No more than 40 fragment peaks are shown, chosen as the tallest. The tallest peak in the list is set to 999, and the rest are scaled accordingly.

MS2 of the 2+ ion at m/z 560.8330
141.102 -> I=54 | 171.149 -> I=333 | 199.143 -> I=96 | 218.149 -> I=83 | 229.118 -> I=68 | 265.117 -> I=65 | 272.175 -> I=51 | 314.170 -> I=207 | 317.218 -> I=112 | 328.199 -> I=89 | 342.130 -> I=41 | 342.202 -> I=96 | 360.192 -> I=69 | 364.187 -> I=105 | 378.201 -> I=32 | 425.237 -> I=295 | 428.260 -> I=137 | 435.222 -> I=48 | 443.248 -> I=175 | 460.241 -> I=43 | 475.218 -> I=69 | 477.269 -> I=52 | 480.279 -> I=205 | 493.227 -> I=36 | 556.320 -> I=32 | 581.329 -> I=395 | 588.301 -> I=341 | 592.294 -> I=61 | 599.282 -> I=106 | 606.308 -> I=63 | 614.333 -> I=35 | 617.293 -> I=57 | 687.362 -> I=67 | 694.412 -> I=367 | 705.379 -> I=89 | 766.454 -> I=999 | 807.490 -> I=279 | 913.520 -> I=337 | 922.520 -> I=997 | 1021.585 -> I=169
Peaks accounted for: y2 = 218.149, y3 = 317.218, y4 = 480.279, y5 = 581.329, y6 = 694.412, y7 = 807.490, y8 = 922.520, y9 = 1021.585, b2 = 199.143, b3 = 314.170, a2 = 171.149, internal-DL = 229.118, internal-TY = 265.117, internal-DLI = 342.202, internal-ITY-H2O = 360.192, internal-TYV = 364.187, internal-ITY = 378.201, internal-TYVA = 435.222, internal-DLIT = 443.248, internal-ITYV = 477.269
Likeliest peptide: VVDLITYVAK [99%]
Chemical formula: C53H89N11O15 | Theoretical neutral mass: 1119.6540 Da | Error: -2.2 ppm | Matched intensity: 57% | From protein: Glyceraldehyde-3-phosphate dehydrogenase (PPAR00522_LOCUS9514, A0A7S0V1G1) | Order taken from the database: A9-K10

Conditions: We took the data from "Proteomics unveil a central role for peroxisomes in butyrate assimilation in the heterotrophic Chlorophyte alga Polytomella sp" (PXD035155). The analysed material came from Polytomella sp. SAG 198.80. The sample: strain: SAG 198.80; material: cells; medium: HBP medium with butyrate (1 gC/L); time: exponential growth phase. Protease for the digest: trypsin. MS used: Q Exactive HF.